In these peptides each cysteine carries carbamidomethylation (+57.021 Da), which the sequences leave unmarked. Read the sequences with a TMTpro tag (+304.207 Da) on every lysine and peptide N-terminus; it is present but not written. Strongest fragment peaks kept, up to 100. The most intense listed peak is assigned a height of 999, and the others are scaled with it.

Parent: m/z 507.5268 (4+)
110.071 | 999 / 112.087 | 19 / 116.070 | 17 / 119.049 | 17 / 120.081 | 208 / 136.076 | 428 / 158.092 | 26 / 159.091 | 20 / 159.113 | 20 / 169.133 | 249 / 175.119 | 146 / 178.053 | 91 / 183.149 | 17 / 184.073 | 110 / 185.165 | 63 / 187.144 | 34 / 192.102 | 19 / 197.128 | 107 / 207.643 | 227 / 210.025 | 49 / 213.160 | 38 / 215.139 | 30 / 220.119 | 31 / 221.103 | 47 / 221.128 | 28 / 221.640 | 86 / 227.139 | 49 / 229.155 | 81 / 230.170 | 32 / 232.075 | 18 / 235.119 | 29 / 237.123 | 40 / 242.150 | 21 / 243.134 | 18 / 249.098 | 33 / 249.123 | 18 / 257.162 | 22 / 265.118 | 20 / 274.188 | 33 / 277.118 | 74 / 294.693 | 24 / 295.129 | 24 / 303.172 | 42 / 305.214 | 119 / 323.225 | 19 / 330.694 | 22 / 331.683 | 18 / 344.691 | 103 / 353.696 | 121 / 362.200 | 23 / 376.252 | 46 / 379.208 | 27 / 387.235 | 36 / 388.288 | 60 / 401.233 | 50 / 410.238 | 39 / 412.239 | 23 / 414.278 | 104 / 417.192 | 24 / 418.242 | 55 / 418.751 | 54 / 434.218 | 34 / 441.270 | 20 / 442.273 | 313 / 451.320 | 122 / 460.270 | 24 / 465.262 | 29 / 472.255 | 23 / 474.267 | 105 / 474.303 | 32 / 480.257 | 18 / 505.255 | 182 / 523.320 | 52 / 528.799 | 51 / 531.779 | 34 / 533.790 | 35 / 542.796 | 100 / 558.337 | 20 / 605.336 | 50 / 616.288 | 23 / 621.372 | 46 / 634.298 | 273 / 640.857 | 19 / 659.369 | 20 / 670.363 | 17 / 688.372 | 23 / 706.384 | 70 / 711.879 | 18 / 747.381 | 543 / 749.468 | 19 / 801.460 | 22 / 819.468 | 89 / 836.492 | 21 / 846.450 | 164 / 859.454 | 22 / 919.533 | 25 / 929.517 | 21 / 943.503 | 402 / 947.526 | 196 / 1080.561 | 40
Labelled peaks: {"175.119": "y1+", "274.188": "y2+", "434.218": "y3+", "505.255": "y4+", "634.298": "y5+", "747.381": "y6+", "846.450": "y7+", "943.503": "y8+", "472.255": "y8++", "1080.561": "y9+", "711.879": "y12++", "442.273": "b1+", "221.640": "b1++", "605.336": "b2+", "303.172": "b2++", "706.384": "b3+", "353.696": "b3++", "819.468": "b4+", "410.238": "b4++", "947.526": "b5+", "474.267": "b5++", "542.796": "b6++", "362.200": "b6+++", "640.857": "b8++", "158.092": "y1-NH3+", "257.162": "y2-NH3+", "417.192": "y3-NH3+", "616.288": "y5-H2O+", "531.779": "y9-H2O++", "688.372": "b3-H2O+", "344.691": "b3-H2O++", "801.460": "b4-H2O+", "401.233": "b4-H2O++", "929.517": "b5-H2O+", "533.790": "b6-H2O++", "414.278": "a1+", "919.533": "a5+", "169.133": "PV-CO internal", "185.165": "VI-CO internal", "187.144": "TL-CO internal", "197.128": "PV internal", "213.160": "VI internal", "215.139": "TL internal", "232.075": "AC internal", "235.119": "HP internal", "237.123": "YT-CO internal", "242.150": "LQ internal", "243.134": "IE internal", "265.118": "YT internal", "379.208": "LQH internal", "480.257": "TLQH internal", "110.071": "Imm-H", "112.087": "Imm-R-NH3", "136.076": "Imm-Y", "305.214": "intact tag"}
Leading candidate: HYTLQHPVIEACVR 99%
Calculated monoisotopic mass: 2026.0743 Da | Precursor error: +1.9 ppm | Share of listed intensity explained: 74% | Cleavages seen: 13 of 13 | Species: Mus musculus | Order not shown by the fragments: none

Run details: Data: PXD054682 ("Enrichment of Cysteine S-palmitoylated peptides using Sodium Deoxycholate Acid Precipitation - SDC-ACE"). The study's record names Acyrthosiphon pisum and Mus musculus. Experimental condition: material: tissue membrane protein fraction (pooled TMT mix of six tissues); tmt channels: kidney, heart, brain, liver, brown adipose tissue, white adipose tissue (2 replicates each), tissue mixture; extract: SDC-ACE enriched de-palmitoylated peptides; method: TMTpro labelling, high pH RP fractionation, Orbitrap Exploris 480, HCD; fraction: high pH fraction 05. The sample was digested using trypsin. The data were collected using HCD fragmentation.